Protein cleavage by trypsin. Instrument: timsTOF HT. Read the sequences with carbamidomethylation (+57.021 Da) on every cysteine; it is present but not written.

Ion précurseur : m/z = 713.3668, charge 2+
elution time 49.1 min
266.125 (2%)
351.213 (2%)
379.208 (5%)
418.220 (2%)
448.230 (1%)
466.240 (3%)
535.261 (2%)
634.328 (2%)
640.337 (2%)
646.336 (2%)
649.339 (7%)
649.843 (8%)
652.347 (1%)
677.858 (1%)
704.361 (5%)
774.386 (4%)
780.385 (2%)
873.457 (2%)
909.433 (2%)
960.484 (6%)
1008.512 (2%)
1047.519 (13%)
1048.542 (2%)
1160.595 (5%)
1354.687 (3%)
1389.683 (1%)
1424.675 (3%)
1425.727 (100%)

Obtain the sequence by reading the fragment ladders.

The neutral mass is 1424.719 Da for the 2+ precursor at m/z 713.3668.

Beginning at water plus a proton (19.018), read the y ions from the C-terminus:
y ion 418.220: +399.202 = residues left unassigned
y ion 646.336: +228.116 = possibly D + L/I, or E + V
y ion 774.386: +128.050 = Q
y ion 873.457: +99.071 = V
y ion 960.484: +87.027 = S
y ion 1047.519: +87.035 = S
y ion 1160.595: +113.076 = L/I
y ion 1354.687: +194.092 = possibly G + H, or P + P
Last y ion to whole peptide (MH+): 71.04 = A

The b-ion series, read from the N-terminus, with a start of 1.007 (one proton):
b ion 266.125: +265.118 = possibly H + Q
b ion 379.208: +113.083 = L/I
b ion 466.240: +87.032 = S
b ion 652.347: +186.107 = possibly S + V
b ion 909.433: +257.086 = possibly C(+57.02) + P, or E + Q
b ion 1008.512: +99.079 = V
(MH+ - H2O) less the final b ion: 399.20 = residues left unassigned

The complement of y 646.336 lies 129.04 from b 909.433: E

Putting the steps together: A[194.092 Da]LSSVQEV[399.202 Da]. This is not a full sequence. L = Leu or Ile.

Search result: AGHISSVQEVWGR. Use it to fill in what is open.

GH weighs 194.080, for the gap of 194.092.
WGR weighs 399.202, for the gap of 399.202.
Peptide mass: 1424.716 Da (calculated).

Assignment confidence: very high, 99%
Marked peaks:
418.22 → y3
646.34 → y5
774.39 → y6
873.46 → y7
960.48 → y8
1047.52 → y9
1160.60 → y10
649.34 → y11^2+
1354.69 → y12
677.86 → y12^2+
266.13 → b3
379.21 → b4
466.24 → b5
652.35 → b7
780.39 → b8
909.43 → b9
1008.51 → b10
640.34 → y11-H2O^2+
448.23 → b5-H2O
535.26 → b6-H2O
634.33 → b7-H2O
351.21 → a4
704.36 → precursor-H2O^2+
1425.73 → precursor
649.84 → y11^2+ iso1